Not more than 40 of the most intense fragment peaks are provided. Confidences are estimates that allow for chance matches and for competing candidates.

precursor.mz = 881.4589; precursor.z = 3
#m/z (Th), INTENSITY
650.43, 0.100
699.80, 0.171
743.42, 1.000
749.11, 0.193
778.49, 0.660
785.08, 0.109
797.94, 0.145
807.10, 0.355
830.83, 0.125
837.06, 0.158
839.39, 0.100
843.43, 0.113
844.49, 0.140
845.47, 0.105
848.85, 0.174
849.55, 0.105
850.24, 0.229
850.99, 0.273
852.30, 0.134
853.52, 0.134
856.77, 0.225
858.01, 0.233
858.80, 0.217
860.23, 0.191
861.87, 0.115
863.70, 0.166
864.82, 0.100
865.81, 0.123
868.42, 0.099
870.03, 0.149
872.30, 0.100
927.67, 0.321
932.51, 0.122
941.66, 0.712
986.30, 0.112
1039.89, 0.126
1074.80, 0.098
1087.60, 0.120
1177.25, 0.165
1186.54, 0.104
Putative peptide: [TMT6plex]-IFEAYWFLGQAGSSIPSTWPR
Certainty: 0.90
Modified residues: a TMT 6/10/11-plex tag on the N-terminus; Precursor mass error: +0.6 ppm
Assignments:
856.77: y_7
1087.60: y_10
853.52: b_5
778.49: b_11^2
807.10: b_12^2
941.66: b_15-18^2
1186.54: b_19^2 or b_7

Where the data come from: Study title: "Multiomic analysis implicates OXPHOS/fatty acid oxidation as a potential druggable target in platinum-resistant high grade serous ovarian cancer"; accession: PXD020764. Species of origin: Homo sapiens. Recorded for this sample: material: cells; health: high grade serous ovarian cancer; extract: acetyl-lysine peptide enrichment (acetylome); multiplexed conditions: cell line pairs (platinum-sensitive and resistant), carboplatin 8 h, 24 h or vehicle, plus bridge channel. The proteins underwent trypsin digestion. Spectra were acquired by CID fragmentation; the instrument was Orbitrap Fusion. Expect fragment mass errors of up to 0.5 m/z.